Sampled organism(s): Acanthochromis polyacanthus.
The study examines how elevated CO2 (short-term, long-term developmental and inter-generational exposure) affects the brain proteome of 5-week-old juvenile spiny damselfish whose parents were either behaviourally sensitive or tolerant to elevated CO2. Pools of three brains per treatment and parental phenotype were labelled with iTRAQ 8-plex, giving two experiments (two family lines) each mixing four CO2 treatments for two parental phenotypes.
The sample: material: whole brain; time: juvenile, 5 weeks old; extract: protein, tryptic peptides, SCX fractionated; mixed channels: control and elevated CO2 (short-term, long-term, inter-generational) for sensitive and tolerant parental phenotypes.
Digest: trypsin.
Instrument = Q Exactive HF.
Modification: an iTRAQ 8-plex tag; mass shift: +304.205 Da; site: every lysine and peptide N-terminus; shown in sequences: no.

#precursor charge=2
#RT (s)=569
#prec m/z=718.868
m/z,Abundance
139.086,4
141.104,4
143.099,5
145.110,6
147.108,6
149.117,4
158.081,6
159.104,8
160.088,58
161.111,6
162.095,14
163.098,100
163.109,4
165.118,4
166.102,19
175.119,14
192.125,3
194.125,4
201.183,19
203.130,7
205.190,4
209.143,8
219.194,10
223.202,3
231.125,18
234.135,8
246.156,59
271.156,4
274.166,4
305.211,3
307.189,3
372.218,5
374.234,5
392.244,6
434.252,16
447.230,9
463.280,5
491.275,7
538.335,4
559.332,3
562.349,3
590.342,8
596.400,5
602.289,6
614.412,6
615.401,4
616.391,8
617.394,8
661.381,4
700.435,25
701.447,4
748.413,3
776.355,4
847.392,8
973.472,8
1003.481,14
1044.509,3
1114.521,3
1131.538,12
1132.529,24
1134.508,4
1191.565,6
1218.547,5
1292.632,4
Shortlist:
1) EGVASSPGSDAR [0.99]
Modifications: only the fixed ones
Explained intensity: 24%
Cleavages seen: 8 of 11
Source protein: Cytoplasmic linker associated protein 1a (A0A3Q1GJD6)
Measured neutral mass: 1435.721 Da
Assignments: 175.119 [y1]; 246.156 [y2]; 602.289 [y6]; 776.355 [y8]; 847.392 [y9]; 1003.481 [y11]; 434.252 [b1]; 491.275 [b2]; 590.342 [b3]; 661.381 [b4]; 748.413 [b5]; 1191.565 [b10]; 463.280 [a2]; 562.349 [a3]; 305.211 [tag ion]